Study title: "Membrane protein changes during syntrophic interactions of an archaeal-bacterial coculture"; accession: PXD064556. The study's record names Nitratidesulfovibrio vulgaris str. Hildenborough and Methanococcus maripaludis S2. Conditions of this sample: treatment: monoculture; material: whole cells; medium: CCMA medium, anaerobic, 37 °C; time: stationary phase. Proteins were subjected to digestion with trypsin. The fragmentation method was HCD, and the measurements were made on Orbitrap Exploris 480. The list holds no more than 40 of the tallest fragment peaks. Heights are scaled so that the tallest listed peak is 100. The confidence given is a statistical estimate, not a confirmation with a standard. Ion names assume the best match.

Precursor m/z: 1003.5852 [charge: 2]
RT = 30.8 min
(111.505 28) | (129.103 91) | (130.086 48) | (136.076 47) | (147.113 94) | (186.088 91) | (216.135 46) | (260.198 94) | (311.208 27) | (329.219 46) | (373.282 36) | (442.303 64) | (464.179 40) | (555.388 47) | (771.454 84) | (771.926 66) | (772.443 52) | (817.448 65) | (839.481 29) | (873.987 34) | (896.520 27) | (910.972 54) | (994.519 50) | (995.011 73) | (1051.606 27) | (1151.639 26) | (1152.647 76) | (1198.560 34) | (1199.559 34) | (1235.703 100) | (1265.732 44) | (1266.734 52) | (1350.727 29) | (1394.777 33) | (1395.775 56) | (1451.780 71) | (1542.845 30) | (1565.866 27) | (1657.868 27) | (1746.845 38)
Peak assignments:
129.10  y1-18
130.09  y1-17
147.11  y1
216.14  b2
260.20  y2
311.21  b3-18
329.22  b3
373.28  y3
442.30  b4
555.39  b5
817.45  b15^2
839.48  y15^2
873.99  b16^2
1235.70  y11
1350.73  y12
1451.78  y13
Peptide matches: {"SKILITDPLHESAVEILK": "95%"}
Modified residues: none | Monoisotopic mass: 2005.1459 Da | Share of listed intensity explained: 45% | Backbone bonds with an ion: 9 of 17 | Protein: D-3-phosphoglycerate dehydrogenase (serA, Q6LWW6) | Precursor neutral mass: 2005.156 Da